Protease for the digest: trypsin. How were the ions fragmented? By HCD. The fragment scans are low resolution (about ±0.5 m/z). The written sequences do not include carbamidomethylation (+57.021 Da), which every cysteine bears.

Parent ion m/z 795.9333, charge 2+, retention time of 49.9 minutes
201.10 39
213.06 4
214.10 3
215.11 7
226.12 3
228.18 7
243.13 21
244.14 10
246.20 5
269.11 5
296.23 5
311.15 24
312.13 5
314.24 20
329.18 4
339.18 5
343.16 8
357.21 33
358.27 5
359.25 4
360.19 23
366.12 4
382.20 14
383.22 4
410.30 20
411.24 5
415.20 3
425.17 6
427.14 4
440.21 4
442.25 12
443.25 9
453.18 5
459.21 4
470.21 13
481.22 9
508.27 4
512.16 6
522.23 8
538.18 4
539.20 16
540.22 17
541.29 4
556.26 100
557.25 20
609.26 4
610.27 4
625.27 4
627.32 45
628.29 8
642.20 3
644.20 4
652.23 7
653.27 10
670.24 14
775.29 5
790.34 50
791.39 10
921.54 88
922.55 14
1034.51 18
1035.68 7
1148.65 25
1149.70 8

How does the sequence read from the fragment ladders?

The precursor has m/z 795.9333 and charge 2+, which gives a neutral mass of 1589.852 Da.

y series read C-terminus first; origin at water plus a proton (19.018):
y2 246.20: +227.18 = a gap (could be A + R, or K/Q + V, or L/I + N, in either order)
y3 360.19: +113.99 = N
y4 459.21: +99.02 = V
y5 556.26: +97.05 = P
y6 627.32: +71.06 = A
y7 790.34: +163.02 = Y
y8 921.54: +131.20 = M
y9 1034.51: +112.97 = L/I
y10 1148.65: +114.14 = N
The whole peptide (MH+) lies 442.21 above the last y ion, matching an unresolved gap

Here is the b series, read from the N-terminus and starting from a proton (1.007):
b2 201.10: +200.09 = a gap (could be A + E, or L/I + S, or T + V, in either order)
b3 314.24: +113.14 = L/I
b4 443.25: +129.01 = E
b5 557.25: +114.00 = N
b6 670.24: +112.99 = L/I

Partial sequence: <gap 200.09>LENLMYAPVN<gap 227.18>. I and L are not distinguished.

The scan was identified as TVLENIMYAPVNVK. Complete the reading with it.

- TV: calculated 200.116, observed 200.09
- VK: calculated 227.163, observed 227.18
Its calculated mass is 1589.849 Da, and the precursor gives 1589.852.

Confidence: 0.99
Explained peaks:
- 246.20: y2
- 360.19: y3
- 459.21: y4
- 556.26: y5
- 627.32: y6
- 790.34: y7
- 921.54: y8
- 1034.51: y9
- 1148.65: y10
- 201.10: b2
- 314.24: b3
- 443.25: b4
- 557.25: b5
- 670.24: b6
- 228.18: y2-H2O
- 343.16: y3-NH3
- 442.25: y4-NH3
- 609.26: y6-H2O
- 296.23: b3-H2O
- 425.17: b4-H2O
- 539.20: b5-H2O
- 540.22: b5-NH3
- 653.27: b6-NH3
- 415.20: a4
- 541.29: b5-NH3 isotope
- 628.29: y6 isotope
- 791.39: y7 isotope
- 922.55: y8 isotope
- 1035.68: y9 isotope
- 1149.70: y10 isotope